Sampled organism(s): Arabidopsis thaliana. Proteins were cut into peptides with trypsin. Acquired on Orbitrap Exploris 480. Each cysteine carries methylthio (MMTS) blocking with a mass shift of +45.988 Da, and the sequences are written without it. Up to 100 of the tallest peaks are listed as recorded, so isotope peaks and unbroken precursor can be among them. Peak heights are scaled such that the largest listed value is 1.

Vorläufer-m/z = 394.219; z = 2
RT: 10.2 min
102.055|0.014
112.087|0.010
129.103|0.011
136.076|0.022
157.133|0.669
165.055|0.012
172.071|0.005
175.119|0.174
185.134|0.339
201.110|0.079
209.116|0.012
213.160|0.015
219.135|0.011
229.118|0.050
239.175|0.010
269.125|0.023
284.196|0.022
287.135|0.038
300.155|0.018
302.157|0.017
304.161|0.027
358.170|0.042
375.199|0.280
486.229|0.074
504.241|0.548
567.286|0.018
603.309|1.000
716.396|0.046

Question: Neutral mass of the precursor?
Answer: That works out to 786.423 Da: (m/z − 1.00728) × 2.

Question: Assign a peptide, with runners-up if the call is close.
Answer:
1. ALVEAER 99%

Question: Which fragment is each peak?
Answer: Imm-E 102.055; Imm-R-NH3 112.087; a2 157.133; y1 175.119; int(LV) 213.160; int(VE) 229.118; b3 284.196; y2-NH3 287.135; int(VEA) 300.155; y5^2 302.157; y2 304.161; y3-NH3 358.170; y3 375.199; y4-H2O 486.229; y4 504.241; y5 603.309; y6 716.396